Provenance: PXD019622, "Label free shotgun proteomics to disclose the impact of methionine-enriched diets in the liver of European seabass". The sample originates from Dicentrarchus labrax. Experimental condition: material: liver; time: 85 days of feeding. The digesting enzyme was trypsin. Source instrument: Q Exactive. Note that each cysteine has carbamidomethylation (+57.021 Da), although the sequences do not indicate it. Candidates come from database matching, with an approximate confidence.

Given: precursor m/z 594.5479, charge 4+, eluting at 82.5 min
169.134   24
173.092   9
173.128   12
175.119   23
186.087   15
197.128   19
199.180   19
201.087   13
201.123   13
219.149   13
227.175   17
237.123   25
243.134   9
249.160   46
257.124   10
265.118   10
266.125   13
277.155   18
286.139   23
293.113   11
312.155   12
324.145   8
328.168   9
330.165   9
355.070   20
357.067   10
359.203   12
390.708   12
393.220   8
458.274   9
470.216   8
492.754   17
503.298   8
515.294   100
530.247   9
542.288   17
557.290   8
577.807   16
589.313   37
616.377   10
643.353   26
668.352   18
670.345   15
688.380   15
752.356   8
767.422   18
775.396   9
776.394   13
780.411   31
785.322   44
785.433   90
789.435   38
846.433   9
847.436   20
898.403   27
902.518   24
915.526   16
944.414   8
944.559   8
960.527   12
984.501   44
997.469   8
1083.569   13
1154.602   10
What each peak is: 175.119: y_1, 515.294: y_5, 643.353: y_6, 780.411: y_7, 390.708: y_7++, 984.501: y_9, 492.754: y_9++, 1083.569: y_10, 542.288: y_10++, 1154.602: y_11, 577.807: y_11++, 670.345: y_13++, 277.155: b_2, 776.394: y_15-H2O++, 249.160: a_2, 257.124: GQA internal, 312.155: ESL-H2O internal, 330.165: ESL internal, 470.216: GFHQ internal
ID: LYESLEAETGQAVGFHQPGSVR (confidence 0.90)
Modified residues: none
Elemental formula: C104H159N29O35
Calculated mass: 2374.1553 Da
Precursor mass error: +3.0 ppm
Share of listed intensity explained: 37%
Bonds covered: 9 of 21
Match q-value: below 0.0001
From protein: Dimethylglycine dehydrogenase, mitochondrial (dmgdh, A0A8C4DC00)
Residues: 120-141
Protein's organism: Dicentrarchus labrax
Neutral mass: 2374.162 Da
Residues the ladder does not order: L1-Y2, E3-T9, G10-Q11, G14-F15, P18-V21